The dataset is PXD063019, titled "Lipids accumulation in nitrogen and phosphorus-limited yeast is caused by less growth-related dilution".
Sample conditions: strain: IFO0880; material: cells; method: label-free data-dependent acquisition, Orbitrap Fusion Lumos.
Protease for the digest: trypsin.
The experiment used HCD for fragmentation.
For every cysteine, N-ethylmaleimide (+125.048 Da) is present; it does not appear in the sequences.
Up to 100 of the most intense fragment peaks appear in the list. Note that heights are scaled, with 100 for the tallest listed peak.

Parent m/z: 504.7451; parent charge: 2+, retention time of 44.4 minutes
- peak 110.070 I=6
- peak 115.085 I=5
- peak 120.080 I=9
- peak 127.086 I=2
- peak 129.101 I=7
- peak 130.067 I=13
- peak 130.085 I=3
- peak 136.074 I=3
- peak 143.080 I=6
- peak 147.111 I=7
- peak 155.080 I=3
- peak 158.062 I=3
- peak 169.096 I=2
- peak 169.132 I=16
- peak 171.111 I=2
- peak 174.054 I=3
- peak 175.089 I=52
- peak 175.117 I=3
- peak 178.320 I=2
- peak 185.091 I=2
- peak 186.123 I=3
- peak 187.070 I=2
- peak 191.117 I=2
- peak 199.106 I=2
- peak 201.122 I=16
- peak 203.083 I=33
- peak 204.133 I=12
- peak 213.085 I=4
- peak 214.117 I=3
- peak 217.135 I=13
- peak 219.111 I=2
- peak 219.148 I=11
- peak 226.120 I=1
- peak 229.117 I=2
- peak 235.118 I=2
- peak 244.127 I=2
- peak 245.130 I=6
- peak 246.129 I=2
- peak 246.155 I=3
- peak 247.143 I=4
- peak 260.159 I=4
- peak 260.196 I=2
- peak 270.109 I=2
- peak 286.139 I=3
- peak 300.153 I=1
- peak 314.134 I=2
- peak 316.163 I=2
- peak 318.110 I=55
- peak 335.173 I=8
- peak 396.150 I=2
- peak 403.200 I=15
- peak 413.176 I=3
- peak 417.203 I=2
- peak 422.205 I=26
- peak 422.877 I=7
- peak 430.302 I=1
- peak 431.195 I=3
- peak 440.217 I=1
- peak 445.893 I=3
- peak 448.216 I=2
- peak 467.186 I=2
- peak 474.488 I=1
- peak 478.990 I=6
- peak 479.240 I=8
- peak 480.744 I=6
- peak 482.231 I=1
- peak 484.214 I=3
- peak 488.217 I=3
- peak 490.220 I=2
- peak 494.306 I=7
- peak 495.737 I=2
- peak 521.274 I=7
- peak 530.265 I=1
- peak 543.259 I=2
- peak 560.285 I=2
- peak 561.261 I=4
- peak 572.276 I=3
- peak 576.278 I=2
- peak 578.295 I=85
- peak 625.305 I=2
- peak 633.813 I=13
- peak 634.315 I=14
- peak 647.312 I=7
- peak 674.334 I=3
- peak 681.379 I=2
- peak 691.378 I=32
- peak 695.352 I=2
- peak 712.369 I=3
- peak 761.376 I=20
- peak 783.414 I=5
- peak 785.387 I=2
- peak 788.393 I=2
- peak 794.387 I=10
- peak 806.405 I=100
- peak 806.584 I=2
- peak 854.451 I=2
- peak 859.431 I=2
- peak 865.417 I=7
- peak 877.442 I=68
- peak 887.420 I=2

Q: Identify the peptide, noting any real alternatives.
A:
1) MADIGVSMGK [confident, 99%]

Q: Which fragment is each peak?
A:
129.101 → y1-18
130.085 → y1-17
147.111 → y1
171.111 → internal IG
175.089 → a2
186.123 → y2-18
187.070 → internal AD
201.122 → internal DI-28
203.083 → b2
204.133 → y2
226.120 → internal GVS-18
229.117 → internal DI
244.127 → internal GVS
286.139 → internal DIG
300.153 → internal ADI
318.110 → b3
335.173 → y3
403.200 → a4
422.205 → y4
431.195 → b4
488.217 → b5
495.737 → p-18^2+
521.274 → y5
560.285 → y6-18
578.295 → y6
691.378 → y7
788.393 → y8-18
806.405 → y8
859.431 → y9-18
877.442 → y9